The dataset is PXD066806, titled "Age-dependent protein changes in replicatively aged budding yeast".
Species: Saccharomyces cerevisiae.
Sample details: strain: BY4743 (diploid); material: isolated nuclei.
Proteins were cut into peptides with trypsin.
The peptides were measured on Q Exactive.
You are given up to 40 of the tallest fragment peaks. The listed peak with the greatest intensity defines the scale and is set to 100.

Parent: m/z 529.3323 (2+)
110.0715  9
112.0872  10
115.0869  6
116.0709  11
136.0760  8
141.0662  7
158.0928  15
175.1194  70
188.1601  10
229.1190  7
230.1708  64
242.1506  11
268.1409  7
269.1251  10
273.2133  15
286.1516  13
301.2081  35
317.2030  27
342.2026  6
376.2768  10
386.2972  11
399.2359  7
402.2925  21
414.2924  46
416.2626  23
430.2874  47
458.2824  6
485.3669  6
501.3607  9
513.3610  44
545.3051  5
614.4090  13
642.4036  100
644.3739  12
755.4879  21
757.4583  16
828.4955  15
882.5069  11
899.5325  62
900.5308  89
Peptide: [TMT6plex]-AIVELQR
Match probability: 99%
PTMs: a TMT 6/10/11-plex tag on the N-terminus | Elemental formula: C44[13C]4H85N12[15N]O13 | Monoisotopic mass: 1056.6494 Da | Backbone bonds with an ion: 6 of 6 | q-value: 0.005 | Species: Saccharomyces cerevisiae
Fragment matches:
112.0872 → imm R-NH3
158.0928 → y1-NH3+
175.1194 → y1+
229.1190 → internal VE
230.1708 → tag ion
242.1506 → internal LQ
273.2133 → a1+
286.1516 → y2-NH3+
301.2081 → b1+
342.2026 → internal IVE
386.2972 → a2+
399.2359 → y3-NH3+
414.2924 → b2+
416.2626 → y3+
485.3669 → a3+
513.3610 → b3+
545.3051 → y4+
614.4090 → a4+
642.4036 → b4+
644.3739 → y5+
755.4879 → b5+
757.4583 → y6+